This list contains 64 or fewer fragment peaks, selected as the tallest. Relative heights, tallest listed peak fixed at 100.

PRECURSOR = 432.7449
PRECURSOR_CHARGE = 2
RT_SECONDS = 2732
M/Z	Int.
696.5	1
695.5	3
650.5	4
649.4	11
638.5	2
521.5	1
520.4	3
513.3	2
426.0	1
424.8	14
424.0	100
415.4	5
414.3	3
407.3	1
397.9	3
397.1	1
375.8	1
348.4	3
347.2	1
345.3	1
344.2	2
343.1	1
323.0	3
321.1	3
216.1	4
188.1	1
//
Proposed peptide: NTELFLK (prob. 95%)
Modifications: none
Formula: C40H65N9O12
Calculated mass: 863.4753 Da
Precursor mass error: -0.0 ppm
Intensity explained: 71%
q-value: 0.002
From protein: Dystonin (Dst, Q91ZU6)
Location: 3632-3638
Protein's organism: Mus musculus
Order taken from the database: N1-T2, F5-K7
Labelled peaks:
m/z 216.1: b2
m/z 407.3: y3
m/z 424.0: parent-H2O(2+)
m/z 520.4: y4
m/z 521.5: y4 iso1
m/z 649.4: y5
m/z 650.5: y5 iso1

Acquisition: Taxonomy: Mus musculus. Sample conditions: run type: fraction series; material: brain; extract: whole proteome, in-gel tryptic digest; fraction: 1. Proteins were subjected to digestion with trypsin. Setup: LTQ Orbitrap, CID. Low-resolution MS/MS; allow 0.5 m/z on fragment masses.